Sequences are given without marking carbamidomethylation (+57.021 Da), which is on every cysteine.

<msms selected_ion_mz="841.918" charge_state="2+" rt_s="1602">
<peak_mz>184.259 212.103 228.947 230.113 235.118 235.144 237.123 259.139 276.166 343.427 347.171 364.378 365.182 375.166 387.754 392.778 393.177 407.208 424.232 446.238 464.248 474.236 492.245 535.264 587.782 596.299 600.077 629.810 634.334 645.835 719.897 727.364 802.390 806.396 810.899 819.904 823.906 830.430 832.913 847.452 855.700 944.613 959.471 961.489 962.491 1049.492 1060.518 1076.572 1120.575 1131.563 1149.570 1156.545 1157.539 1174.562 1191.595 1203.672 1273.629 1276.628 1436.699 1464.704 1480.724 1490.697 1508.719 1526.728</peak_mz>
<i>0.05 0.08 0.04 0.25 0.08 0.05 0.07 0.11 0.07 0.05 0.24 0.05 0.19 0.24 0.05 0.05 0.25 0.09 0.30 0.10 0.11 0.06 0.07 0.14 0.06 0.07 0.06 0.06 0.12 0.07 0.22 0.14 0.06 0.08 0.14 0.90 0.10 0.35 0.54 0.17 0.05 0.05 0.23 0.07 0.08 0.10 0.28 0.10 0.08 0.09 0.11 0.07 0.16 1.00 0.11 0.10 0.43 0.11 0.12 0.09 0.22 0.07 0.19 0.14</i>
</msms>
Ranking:
#1 AGTYVNTEGRVQMTR: 0.99
Mods: none; Monoisotopic mass: 1681.8206 Da; Share of listed intensity explained: 65%; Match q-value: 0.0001; Source protein: NADH-ubiquinone oxidoreductase 78 kDa subunit, mitochondrial (CTHT_0005960, G0RYA1); Position in protein: 603-617; Species: Chaetomium thermophilum; Order not fixed by the main ion series: G2-T3, N6-E8, G9-R10
Fragment assignments: 1174.562: y10-NH3; 832.913: p-H2O++; 1273.629: y11-NH3; 830.430: y7-NH3; 424.232: y7++; 1060.518: y9-NH3; 230.113: b3; 393.177: b4; 375.166: b4-H2O; 959.471: y8-NH3; 1480.724: a14; 365.182: a4; 1508.719: b14; 847.452: y7; 727.364: y12++; 535.264: y4; 634.334: y5; 1436.699: y12-NH3; 1276.628: b12; 464.248: a5; 1191.595: y10; 259.139: y2-NH3; 1049.492: b10; 407.208: y3; 212.103: b3-H2O; 806.396: y14++; 492.245: b5; 596.299: y10++; 1490.697: b14-H2O; 276.166: y2; 645.835: y11++; 474.236: b5-H2O; 587.782: y10-NH3++; 629.810: b12-H2O++

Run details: The sample was sourced from Thermochaetoides thermophila. Recorded for this sample: material: purified mitochondrial complex I. Peptides were generated by digestion with trypsin. Spectra from Orbitrap Fusion Lumos, fragmentation method HCD.